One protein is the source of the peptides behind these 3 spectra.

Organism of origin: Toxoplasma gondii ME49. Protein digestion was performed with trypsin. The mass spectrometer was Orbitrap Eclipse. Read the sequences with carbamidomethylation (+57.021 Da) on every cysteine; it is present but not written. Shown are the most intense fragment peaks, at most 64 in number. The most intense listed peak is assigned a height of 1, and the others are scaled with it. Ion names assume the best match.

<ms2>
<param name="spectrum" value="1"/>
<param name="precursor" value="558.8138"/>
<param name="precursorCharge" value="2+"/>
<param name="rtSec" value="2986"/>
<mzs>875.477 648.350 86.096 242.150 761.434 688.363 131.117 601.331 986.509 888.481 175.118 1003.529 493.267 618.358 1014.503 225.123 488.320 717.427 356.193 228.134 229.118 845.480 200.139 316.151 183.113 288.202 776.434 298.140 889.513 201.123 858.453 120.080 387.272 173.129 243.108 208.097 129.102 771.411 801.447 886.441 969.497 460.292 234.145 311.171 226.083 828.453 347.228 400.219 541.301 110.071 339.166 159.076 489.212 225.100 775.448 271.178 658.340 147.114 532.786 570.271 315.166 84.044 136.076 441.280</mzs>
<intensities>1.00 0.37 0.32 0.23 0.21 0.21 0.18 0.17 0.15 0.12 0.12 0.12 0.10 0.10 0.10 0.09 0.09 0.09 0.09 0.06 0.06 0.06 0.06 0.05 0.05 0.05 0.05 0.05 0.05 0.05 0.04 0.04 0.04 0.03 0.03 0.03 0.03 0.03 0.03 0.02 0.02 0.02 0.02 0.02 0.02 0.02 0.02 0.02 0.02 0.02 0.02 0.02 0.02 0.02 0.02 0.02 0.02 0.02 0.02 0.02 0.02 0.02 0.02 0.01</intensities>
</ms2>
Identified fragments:
84.04	imm Q-NH3
86.10	imm L/I
173.13	internal TV-CO
175.12	y1
183.11	internal TV-H2O
200.14	internal NI-CO
201.12	internal TV
225.12	b2-NH3
228.13	internal NI
242.15	b2
243.11	internal QN
271.18	y2-NH3
288.20	y2
339.17	b3-NH3
356.19	b3
387.27	y3
488.32	y4
489.21	internal NICT
493.27	y8-H2O++
648.35	y5
761.43	y6
858.45	y7-NH3
875.48	y7
986.51	y8-NH3
1003.53	y8
Top hit: LQNICTVIR
Confidence: 99%

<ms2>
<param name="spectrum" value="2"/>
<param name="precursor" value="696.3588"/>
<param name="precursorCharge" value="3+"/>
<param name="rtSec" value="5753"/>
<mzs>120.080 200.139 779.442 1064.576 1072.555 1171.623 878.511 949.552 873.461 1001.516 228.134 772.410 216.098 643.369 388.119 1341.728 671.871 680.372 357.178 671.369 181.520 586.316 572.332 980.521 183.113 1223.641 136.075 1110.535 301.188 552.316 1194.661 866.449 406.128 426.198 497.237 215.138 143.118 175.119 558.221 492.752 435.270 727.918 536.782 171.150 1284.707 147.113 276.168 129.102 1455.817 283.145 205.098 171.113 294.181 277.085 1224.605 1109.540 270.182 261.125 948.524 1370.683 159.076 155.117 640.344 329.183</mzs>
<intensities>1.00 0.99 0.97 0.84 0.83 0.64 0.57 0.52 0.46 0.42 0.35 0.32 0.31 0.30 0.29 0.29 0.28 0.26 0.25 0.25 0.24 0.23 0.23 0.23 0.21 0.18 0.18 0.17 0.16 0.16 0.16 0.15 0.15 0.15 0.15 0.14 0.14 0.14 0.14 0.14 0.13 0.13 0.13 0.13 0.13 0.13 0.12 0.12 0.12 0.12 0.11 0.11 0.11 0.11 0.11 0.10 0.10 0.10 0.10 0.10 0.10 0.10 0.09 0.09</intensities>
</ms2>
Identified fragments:
120.08	imm F
143.12	internal IG-CO
171.11	internal IG
175.12	y1
200.14	a2
228.13	b2
261.13	internal M[+15.9949]I
270.18	internal GIV
277.09	internal EM[+15.9949]
329.18	a3
357.18	b3
388.12	internal EEM[+15.9949]-H2O
406.13	internal EEM[+15.9949]
435.27	y3
492.75	y8-NH3++
536.78	y9++
572.33	y4
586.32	y10++
643.37	y5
671.37	y12++
671.87	y12++ M+1
727.92	y13++
772.41	y6
873.46	y7
1001.52	y8
1072.56	y9
1171.62	y10
1284.71	y11
1341.73	y12
Top hit: NLEEM[+15.9949]IGIVAQTEAHFIR
Confidence: 99%

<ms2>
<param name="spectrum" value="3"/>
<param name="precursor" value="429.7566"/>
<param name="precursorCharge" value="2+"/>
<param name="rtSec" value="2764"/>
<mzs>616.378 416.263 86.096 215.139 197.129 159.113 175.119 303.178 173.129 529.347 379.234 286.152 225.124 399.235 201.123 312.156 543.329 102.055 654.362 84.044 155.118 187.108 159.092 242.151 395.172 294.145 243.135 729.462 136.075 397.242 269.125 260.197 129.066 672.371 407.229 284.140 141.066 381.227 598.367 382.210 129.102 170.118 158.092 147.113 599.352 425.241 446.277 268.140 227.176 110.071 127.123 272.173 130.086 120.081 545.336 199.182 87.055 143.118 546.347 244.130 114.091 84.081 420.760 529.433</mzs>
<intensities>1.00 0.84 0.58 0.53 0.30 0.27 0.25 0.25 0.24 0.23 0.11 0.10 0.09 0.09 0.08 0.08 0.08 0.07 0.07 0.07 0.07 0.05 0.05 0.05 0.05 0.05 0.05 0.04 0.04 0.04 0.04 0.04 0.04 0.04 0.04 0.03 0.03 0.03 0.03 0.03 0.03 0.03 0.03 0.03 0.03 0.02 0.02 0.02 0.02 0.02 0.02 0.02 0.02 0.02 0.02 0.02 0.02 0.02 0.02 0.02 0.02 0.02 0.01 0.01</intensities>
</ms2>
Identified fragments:
84.04	imm E-H2O
86.10	imm L/I
102.06	a1
158.09	y1-NH3
173.13	internal LS-CO
175.12	y1
199.18	internal IL-CO
201.12	internal LS
215.14	a2
225.12	b2-H2O
227.18	internal IL
242.15	internal LQ
243.14	b2
286.15	y2-NH3
303.18	y2
312.16	b3-H2O
399.24	y3-NH3
416.26	y3
425.24	b4-H2O
529.35	y4
598.37	y5-H2O
599.35	y5-NH3
616.38	y5
729.46	y6
Top hit: ELSILQR
Confidence: 99%

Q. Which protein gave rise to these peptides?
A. Myosin-B/C (O00936).

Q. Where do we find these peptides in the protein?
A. NLEEMIGIVAQTEAHFIR (658-675), ELSILQR (774-780), LQNICTVIR (960-968).

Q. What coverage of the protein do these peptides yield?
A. 34 of 1171 residues covered (3%).